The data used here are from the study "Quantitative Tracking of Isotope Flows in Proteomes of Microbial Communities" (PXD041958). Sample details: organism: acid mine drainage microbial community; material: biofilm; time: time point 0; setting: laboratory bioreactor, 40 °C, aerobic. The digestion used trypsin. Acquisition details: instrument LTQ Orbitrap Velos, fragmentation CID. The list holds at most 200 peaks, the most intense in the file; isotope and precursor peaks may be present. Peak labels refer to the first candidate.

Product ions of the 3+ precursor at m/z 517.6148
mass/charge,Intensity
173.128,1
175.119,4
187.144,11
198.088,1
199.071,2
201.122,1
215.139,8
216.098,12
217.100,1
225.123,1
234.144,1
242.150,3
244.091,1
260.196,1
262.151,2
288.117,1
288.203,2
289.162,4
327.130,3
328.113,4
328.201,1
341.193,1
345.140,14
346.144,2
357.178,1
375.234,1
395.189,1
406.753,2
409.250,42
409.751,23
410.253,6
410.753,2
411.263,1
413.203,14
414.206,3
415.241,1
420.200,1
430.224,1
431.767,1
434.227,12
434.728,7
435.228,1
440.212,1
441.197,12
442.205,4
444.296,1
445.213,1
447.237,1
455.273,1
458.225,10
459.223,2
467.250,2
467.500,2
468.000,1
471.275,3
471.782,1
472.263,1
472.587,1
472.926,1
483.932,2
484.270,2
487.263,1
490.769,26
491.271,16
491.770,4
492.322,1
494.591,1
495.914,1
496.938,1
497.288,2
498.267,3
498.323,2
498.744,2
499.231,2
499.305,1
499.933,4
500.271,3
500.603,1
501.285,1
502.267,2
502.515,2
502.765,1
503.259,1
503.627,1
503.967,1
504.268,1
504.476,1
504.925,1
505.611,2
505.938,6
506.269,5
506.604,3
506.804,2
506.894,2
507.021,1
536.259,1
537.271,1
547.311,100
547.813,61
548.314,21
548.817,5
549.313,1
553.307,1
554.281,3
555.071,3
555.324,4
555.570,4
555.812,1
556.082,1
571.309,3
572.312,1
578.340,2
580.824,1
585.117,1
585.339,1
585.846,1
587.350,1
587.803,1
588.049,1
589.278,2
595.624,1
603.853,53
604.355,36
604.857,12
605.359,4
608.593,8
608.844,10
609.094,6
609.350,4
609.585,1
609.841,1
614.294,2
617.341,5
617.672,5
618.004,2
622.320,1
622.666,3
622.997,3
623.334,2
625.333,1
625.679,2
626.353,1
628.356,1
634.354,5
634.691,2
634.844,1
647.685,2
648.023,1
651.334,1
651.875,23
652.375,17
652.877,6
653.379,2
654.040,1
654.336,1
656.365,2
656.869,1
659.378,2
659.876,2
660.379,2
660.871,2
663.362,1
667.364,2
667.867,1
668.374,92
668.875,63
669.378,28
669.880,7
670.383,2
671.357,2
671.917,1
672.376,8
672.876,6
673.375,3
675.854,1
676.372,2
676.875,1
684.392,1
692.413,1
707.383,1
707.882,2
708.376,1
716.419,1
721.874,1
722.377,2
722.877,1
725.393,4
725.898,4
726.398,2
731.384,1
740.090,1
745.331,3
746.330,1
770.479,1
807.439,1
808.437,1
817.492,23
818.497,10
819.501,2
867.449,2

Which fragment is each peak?
175.119 [y1 +R] | 867.449 [y6] | 434.227 [y6++] | 490.769 [y7++ +L] | 547.311 [y8++ +L] | 603.853 [y9++ +I] | 668.374 [y10++ +E] | 725.393 [y11++ +N] | 483.932 [y11+++] | 216.098 [b2 +TN] | 345.140 [b3 +E] | 458.225 [b4 +I] | 571.309 [b5 +L] | 684.392 [b6 +L] | 198.088 [b2-H2O] | 199.071 [b2-NH3] | 327.130 [b3-H2O] | 328.113 [b3-NH3] | 440.212 [b4-H2O] | 441.197 [b4-NH3] | 554.281 [b5-NH3] | 667.364 [b6-NH3] | 244.091 [internal NE] | 357.178 [internal NEI] | 217.100 [b2 isotope] | 346.144 [b3 isotope] | 434.728 [y6++ isotope] | 435.228 [y6++ 2nd isotope] | 442.205 [b4-NH3 isotope] | 484.270 [y11+++ isotope] | 491.271 [y7++ isotope] | 491.770 [y7++ 2nd isotope] | 547.813 [y8++ isotope] | 548.314 [y8++ 2nd isotope] | 548.817 [y8++ 3rd isotope] | 572.312 [b5 isotope] | 604.355 [y9++ isotope] | 604.857 [y9++ 2nd isotope] | 605.359 [y9++ 3rd isotope] | 668.875 [y10++ isotope] | 669.378 [y10++ 2nd isotope] | 669.880 [y10++ 3rd isotope] | 725.898 [y11++ isotope] | 726.398 [y11++ 2nd isotope]

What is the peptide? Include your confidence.
TNEILLPFYRER
Estimated probability: 99%